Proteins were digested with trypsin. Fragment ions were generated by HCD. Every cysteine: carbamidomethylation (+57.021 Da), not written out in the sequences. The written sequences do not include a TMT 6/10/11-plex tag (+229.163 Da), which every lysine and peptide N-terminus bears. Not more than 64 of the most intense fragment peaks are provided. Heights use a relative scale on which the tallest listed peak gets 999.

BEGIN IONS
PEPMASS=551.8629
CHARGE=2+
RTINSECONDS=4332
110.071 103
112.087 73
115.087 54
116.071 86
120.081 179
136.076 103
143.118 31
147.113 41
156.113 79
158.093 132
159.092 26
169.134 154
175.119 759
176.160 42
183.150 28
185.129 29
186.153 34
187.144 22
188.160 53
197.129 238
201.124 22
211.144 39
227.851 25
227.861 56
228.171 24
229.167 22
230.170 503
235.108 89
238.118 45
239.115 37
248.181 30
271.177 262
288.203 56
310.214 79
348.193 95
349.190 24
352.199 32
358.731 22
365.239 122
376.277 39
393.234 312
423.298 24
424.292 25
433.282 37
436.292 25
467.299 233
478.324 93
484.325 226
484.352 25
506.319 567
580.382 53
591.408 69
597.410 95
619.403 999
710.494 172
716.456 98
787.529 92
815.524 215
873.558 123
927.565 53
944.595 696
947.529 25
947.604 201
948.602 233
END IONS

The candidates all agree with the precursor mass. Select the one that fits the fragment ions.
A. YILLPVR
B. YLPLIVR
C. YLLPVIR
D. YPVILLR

YLLPVIR, option C. How many b and y ions does each candidate match? 7 for A, 6 for B, 10 for C and 5 for D.

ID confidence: 0.99
Fragment matches:
112.087 imm. R-NH3
136.076 imm. Y
158.093 y1-NH3
169.134 int. PV-CO
175.119 y1
183.150 int. LP-CO
197.129 int. PV
211.144 int. LP
230.170 intact tag
271.177 y2-NH3
288.203 y2
310.214 int. LPV
365.239 a1
393.234 b1
423.298 int. LLPV
467.299 y4-NH3
478.324 a2
484.325 y4
506.319 b2
580.382 y5-NH3
591.408 a3
597.410 y5
619.403 b3
710.494 y6
716.456 b4
787.529 a5
815.524 b5